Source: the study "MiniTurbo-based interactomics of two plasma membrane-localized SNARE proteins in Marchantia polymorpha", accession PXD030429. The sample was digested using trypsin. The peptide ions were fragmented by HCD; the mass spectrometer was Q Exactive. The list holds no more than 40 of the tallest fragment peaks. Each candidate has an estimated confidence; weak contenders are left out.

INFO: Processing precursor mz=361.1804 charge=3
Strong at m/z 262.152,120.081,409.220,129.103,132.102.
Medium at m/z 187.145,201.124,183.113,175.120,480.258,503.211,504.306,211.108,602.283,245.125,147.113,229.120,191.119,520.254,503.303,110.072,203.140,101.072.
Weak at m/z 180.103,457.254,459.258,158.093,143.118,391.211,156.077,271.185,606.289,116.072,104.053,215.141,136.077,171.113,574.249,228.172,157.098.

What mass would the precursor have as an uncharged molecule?
Taking the proton mass 1.00728 off the m/z and then multiplying by 3 gives 1080.519 Da.

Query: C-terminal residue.
R = arginine.

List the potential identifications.
VKDSGDAFSR
Reliability: 0.98

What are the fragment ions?
175.120 [y1], 262.152 [y2], 409.220 [y3], 480.258 [y4], 228.172 [b2], 602.283 [b6], 158.093 [y1-NH3], 245.125 [y2-NH3], 391.211 [y3-H2O], 120.081 [Imm-F]

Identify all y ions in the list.
y1, y2, y3 and y4.

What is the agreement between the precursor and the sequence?
Against the calculated m/z of 361.1806, the error is -0.6 ppm.

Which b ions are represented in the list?
b2 and b6.